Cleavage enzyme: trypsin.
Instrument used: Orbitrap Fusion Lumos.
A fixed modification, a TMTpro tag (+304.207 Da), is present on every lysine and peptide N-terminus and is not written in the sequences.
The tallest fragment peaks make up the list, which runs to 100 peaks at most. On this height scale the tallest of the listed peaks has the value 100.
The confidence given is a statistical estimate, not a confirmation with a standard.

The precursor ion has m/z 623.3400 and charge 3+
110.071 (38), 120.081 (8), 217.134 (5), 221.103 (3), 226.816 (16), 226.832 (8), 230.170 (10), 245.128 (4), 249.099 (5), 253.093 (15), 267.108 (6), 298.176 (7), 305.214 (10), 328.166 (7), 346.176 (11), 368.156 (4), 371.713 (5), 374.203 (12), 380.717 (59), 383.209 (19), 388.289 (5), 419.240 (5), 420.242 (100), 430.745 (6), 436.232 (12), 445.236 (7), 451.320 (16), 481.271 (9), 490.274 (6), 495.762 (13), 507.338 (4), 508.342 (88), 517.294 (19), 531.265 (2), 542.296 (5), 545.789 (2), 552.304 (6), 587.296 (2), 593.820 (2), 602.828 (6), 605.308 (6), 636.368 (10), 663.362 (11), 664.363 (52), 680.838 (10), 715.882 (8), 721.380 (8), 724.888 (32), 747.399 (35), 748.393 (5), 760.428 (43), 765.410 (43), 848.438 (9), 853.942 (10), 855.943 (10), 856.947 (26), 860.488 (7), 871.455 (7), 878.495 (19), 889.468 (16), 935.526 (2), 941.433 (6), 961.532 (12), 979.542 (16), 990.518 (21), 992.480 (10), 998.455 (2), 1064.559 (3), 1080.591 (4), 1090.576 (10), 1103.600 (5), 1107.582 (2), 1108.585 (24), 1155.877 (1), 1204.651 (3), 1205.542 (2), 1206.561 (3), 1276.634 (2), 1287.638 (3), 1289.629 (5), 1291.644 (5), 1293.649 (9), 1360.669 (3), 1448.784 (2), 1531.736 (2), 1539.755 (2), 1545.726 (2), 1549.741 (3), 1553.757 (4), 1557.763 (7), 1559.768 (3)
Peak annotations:
y1+	451.320
y2+	508.342
y4+	760.428
y4++	380.717
y5+	889.468
y5++	445.236
y6+	990.518
y6++	495.762
y7+	1103.600
y7++	552.304
y8+	1204.651
y8++	602.828
y10++	724.888
b1+	420.242
b2+	517.294
b3+	664.363
b4+	765.410
b5+	878.495
b6+	979.542
b7+	1108.585
b9+	1360.669
b9++	680.838
y4-H2O++	371.713
y5-H2O+	871.455
y5-H2O++	436.232
y8-H2O++	593.820
y10-H2O++	715.882
b4-H2O+	747.399
b5-H2O+	860.488
b6-H2O+	961.532
b7-H2O+	1090.576
a3+	636.368
a7+	1080.591
internal PF-CO	217.134
internal PF	245.128
internal EH-H2O	249.099
internal HD	253.093
internal EH	267.108
internal PFT-H2O	328.166
internal PFT	346.176
internal TEH	368.156
immonium H	110.071
immonium F	120.081
cleaved tag	305.214
Best candidate: DPFTLTEHDGK
Match confidence: 99%
Modifications: only the fixed ones
Molecular formula: C71[13C]14H132N16[15N]4O26
Precursor error: +0.5 ppm
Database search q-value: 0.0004
Order taken from the database: H8-D9